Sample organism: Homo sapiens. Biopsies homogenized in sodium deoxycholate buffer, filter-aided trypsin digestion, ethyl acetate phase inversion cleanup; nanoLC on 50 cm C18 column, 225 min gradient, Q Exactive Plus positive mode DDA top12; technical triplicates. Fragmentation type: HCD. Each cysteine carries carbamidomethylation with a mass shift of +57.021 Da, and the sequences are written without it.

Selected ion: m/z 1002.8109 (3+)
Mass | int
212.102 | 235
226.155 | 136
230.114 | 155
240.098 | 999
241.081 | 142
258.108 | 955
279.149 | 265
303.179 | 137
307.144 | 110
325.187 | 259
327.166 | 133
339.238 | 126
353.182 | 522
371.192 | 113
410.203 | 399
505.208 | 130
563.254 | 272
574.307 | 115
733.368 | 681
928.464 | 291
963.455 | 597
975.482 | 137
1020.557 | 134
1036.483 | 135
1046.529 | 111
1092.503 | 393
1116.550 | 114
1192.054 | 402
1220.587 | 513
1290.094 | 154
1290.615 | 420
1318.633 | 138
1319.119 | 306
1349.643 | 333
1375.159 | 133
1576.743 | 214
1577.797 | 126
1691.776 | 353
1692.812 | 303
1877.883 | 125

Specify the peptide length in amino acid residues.
Peptide length = 25 residues.

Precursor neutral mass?
That works out to 3005.411 Da: (m/z − 1.00728) × 3.

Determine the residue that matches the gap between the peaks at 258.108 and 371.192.
The separation is 113.084, consistent with leucine or isoleucine (L/I) at residue mass 113.084.

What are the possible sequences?
EQLGPVTQEFWDNLEKETEGLRQEM (prob. 0.99)

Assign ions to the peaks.
m/z 230.114: a2
m/z 240.098: b2-18
m/z 241.081: b2-17
m/z 258.108: b2
m/z 353.182: b3-18
m/z 371.192: b3
m/z 410.203: b4-18
m/z 563.254: y4
m/z 733.368: y6
m/z 963.455: y8
m/z 1092.503: y9
m/z 1192.054: y19(2+)
m/z 1220.587: y10
m/z 1290.094: y21(2+)
m/z 1318.633: y22(2+)
m/z 1349.643: y11
m/z 1375.159: y23(2+)
m/z 1576.743: y13
m/z 1691.776: y14
m/z 1877.883: y15

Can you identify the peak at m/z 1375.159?
m/z 1375.159 is y23(2+): the last 23 residues (LGPVTQEFWDNLEKETEGLRQEM), charge 2+.

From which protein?
Apolipoprotein A-I (APOA1, P02647), residues 86 to 110.

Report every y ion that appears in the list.
y4, y6, y8, y9, y10, y11, y13, y14, y15, y19, y21, y22 and y23.

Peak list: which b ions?
b2 and b3.